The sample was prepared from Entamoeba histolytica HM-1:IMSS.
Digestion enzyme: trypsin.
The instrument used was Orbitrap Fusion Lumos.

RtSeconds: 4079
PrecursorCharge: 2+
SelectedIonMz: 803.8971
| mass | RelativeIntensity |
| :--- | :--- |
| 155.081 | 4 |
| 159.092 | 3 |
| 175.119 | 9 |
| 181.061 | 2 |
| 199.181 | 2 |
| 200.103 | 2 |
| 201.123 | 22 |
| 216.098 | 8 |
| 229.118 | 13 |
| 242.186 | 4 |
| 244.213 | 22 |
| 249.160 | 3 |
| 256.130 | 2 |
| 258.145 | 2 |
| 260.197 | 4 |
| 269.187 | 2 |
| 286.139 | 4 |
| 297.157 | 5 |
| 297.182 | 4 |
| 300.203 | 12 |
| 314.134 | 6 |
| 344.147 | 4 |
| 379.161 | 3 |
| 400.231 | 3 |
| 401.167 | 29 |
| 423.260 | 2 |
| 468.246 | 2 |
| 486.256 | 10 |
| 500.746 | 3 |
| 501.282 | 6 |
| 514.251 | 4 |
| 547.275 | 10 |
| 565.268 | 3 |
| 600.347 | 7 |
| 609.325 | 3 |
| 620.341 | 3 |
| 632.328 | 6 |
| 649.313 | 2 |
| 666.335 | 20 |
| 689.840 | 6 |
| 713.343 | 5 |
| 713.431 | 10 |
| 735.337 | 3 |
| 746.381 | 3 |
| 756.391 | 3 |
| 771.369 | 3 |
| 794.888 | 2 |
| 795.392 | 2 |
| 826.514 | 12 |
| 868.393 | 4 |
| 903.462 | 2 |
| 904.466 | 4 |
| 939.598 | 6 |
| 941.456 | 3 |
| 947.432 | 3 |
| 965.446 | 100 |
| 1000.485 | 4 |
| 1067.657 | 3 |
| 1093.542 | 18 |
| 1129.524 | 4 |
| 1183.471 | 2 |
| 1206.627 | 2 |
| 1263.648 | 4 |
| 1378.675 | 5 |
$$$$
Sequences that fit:
  DIDGLKPSDFGTWR - 0.99
Elemental formula: C72H107N19O23 | Monoisotopic mass: 1605.7787 Da | Bonds covered: 9 of 13 | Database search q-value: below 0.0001 | Protein: protein disulfide-isomerase (EHI_133970, C4M1M6) | Position in protein: 241-254 | Order not fixed by the main ion series: S8-D9, F10-W13
What each peak is:
mz,ion
965.446,y8
401.167,b4
201.123,a2
666.335,y5
1093.542,y9
229.118,b2
486.256,a5
547.275,y9^2+
175.119,y1
632.328,y11^2+
689.840,y12^2+
1378.675,y12
344.147,b3
1263.648,y11
242.186,LK internal
868.393,y7
514.251,b5
286.139,IDG internal
746.381,y13^2+
941.456,b9
947.432,y8-H2O
159.092,imm W
795.392,parent-H2O^2+ M+1
649.313,y5-NH3
794.888,parent-H2O^2+
1206.627,y10